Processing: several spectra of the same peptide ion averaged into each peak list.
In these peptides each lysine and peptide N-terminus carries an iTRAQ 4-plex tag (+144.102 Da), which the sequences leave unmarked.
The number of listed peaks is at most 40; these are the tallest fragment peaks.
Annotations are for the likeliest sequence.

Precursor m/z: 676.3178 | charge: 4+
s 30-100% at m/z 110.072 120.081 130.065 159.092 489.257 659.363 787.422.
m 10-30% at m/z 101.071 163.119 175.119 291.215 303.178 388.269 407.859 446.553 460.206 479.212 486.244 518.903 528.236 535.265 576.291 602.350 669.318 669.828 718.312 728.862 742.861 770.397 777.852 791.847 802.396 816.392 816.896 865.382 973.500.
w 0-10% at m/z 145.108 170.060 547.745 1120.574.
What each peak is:
m/z 175.119: y1
m/z 303.178: y2
m/z 489.257: y3
m/z 659.363: y5
m/z 787.422: y6
m/z 973.500: y7
m/z 1120.574: y8
m/z 460.206: b10+++
m/z 718.312: b11++
m/z 479.212: b11+++
m/z 791.847: b12++
m/z 528.236: b12+++
m/z 865.382: b13++
m/z 770.397: y6-NH3
m/z 547.745: b8-H2O++
m/z 576.291: b9-H3PO4++
m/z 742.861: b12-H3PO4++
m/z 816.392: b13-H3PO4++
m/z 101.071: imm(Q)
m/z 110.072: imm(H)
m/z 120.081: imm(F)
m/z 159.092: imm(W)
m/z 145.108: intact tag
m/z 816.896: b13-H3PO4++ isotope
ID: RRASDS[Phospho]NTHEGFFWQGLWQR
Match probability: 40%
Also possible: RRAS[Phospho]DSNTHEGFFWQGLWQR (confidence 35%); RRASDSNT[Phospho]HEGFFWQGLWQR (confidence 25%)
Localization is not certain.
Source protein: F-box only protein 6 (Fbxo6, Q9QZN4)
Residues: 273-292
Protein's organism: Mus musculus

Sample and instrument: Sample species: Mus musculus. The spectra were recorded with HCD fragmentation.